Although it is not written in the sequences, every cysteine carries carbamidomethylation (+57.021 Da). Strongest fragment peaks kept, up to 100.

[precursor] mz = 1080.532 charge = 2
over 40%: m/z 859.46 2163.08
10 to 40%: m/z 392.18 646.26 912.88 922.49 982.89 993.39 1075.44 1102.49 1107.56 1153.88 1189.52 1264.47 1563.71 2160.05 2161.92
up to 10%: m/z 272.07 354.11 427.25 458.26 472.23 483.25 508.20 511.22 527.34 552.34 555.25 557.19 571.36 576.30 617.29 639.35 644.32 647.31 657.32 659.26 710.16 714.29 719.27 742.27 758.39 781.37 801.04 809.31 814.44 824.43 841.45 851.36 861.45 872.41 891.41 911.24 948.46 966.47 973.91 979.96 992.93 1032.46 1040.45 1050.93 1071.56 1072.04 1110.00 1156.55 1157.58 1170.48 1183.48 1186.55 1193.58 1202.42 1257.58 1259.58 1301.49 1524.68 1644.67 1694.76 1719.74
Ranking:
* LLAEGICDNDTVPSVSSINR	strong, 90%
PTMs: only the fixed ones
Elemental formula: C89H150N26O34S
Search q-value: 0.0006
Source protein: Paired box protein Pax-2 (Pax2, P32114)
Organism: Mus musculus
Assignments: 859.46 -> y8, 2160.05 -> prec, 1563.71 -> y14, 1157.58 -> y11-NH3, 427.25 -> b4, 1072.04 -> prec-NH3 2+, 841.45 -> y8-H2O, 576.30 -> y5, 872.41 -> b8

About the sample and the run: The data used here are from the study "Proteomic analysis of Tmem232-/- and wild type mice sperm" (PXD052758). Organism of origin: Mus musculus. Sample details: material: sperm from caudal epididymis; time: 8 weeks old; multiplexed genotypes: Tmem232 knockout and wild type. For digestion, trypsin was used. Run on timsTOF Pro. Processing: isotope clusters collapsed and converted to charge 1; other peaks left as measured.